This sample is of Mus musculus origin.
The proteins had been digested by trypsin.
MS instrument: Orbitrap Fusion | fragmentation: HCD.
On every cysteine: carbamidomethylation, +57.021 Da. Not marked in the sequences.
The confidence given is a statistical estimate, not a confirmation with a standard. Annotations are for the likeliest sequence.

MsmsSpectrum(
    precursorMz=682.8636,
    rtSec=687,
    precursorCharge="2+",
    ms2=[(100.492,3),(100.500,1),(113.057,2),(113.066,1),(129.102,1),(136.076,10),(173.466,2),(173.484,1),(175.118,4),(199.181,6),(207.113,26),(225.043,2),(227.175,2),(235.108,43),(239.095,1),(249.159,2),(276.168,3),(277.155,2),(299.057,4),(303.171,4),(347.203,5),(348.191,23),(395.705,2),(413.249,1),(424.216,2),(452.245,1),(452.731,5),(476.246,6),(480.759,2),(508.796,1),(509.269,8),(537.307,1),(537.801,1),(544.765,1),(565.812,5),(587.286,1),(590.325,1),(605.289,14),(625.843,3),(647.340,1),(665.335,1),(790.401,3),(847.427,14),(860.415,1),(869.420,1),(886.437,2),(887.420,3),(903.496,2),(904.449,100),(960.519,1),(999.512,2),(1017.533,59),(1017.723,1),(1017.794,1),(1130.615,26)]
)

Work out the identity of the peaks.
{"175.118": "y1", "276.168": "y2", "347.203": "y3", "476.246": "y4", "605.289": "y5", "847.427": "y6", "424.216": "y6++", "904.449": "y7", "452.731": "y7++", "1017.533": "y8", "509.269": "y8++", "1130.615": "y9", "565.812": "y9++", "647.340": "y10++", "235.108": "b2", "348.191": "b3", "886.437": "y7-H2O", "887.420": "y7-NH3", "999.512": "y8-H2O", "207.113": "a2", "199.181": "int LL-CO", "227.175": "int LL", "249.159": "int YL-CO", "277.155": "int YL", "413.249": "int LGK(+114.04)", "136.076": "immonium Y"}

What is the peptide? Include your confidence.
AYLLGK(+114.04)EEATR (confidence 99%)

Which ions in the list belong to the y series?
y1, y2, y3, y4, y5, y6, y7, y8, y9 and y10.

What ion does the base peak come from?
m/z 904.449 is labelled y7, which refers to the last 7 residues (GKEEATR), charge 1+.

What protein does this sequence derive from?
Sequestosome-1 (Sqstm1, Q64337), residues 8 to 18.

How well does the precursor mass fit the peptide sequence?
The theoretical value, m/z 682.8621, yields a relative error of +2.2 ppm.